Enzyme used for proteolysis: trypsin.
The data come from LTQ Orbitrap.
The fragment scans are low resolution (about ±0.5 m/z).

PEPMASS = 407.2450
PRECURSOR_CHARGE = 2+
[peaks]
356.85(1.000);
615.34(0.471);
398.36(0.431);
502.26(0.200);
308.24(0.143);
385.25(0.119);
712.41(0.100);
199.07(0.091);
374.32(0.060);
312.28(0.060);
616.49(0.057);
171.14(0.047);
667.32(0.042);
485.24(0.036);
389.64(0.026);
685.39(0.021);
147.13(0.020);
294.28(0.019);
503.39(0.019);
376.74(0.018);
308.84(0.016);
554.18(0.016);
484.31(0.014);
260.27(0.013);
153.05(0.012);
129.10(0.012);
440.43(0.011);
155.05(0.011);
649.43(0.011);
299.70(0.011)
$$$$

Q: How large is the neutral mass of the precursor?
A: (m/z − 1.00728) × 2 = 812.475 Da.

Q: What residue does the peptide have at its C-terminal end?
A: K = lysine.

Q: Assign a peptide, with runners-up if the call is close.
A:
1) TPIQNLK (very strong, 99%)

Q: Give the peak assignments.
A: 147.13 (y1), 171.14 (a2), 199.07 (b2), 308.24 (y5 2+), 312.28 (b3), 356.85 (y6 2+), 374.32 (y3), 398.36 (precursor-H2O 2+), 485.24 (y4-NH3), 502.26 (y4), 503.39 (y4 isotope), 615.34 (y5), 616.49 (y5 isotope), 667.32 (b6), 712.41 (y6)

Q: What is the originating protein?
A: Os03g0241200 protein (Os03g0241200, A0A8J8Y351), residues 114 to 120.

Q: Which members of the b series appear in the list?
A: b2, b3 and b6.